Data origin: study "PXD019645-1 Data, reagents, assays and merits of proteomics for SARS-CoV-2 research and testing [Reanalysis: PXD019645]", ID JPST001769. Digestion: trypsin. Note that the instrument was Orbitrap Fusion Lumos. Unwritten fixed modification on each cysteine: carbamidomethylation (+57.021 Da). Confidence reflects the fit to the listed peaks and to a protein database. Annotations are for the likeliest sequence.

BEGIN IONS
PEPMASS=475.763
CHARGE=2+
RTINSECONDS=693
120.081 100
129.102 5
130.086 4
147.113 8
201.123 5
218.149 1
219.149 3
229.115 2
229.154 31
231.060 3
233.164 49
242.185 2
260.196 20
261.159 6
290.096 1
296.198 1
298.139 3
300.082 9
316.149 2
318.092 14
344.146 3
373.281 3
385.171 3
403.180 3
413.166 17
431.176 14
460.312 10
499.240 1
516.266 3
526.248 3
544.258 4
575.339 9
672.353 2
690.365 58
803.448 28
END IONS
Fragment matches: 120.081 -> F immonium; 129.102 -> y1-18; 130.086 -> y1-17; 147.113 -> y1; 201.123 -> internal-SI; 231.060 -> internal-DD; 233.164 -> a2; 242.185 -> y2-18; 260.196 -> y2; 261.159 -> b2; 298.139 -> internal-DSI-18; 300.082 -> internal-DDS-18; 316.149 -> internal-DSI; 318.092 -> internal-DDS; 344.146 -> internal-LDD; 373.281 -> y3; 431.176 -> internal-LDDS; 460.312 -> y4; 575.339 -> y5; 672.353 -> y6-18; 690.365 -> y6; 803.448 -> y7
Suggested sequence: FLDDSILK (probable, 90%) / FLDDSIIK (outside chance, 10%)
PTMs: none
Share of listed intensity explained: 83%
Bonds covered: 7 of 7
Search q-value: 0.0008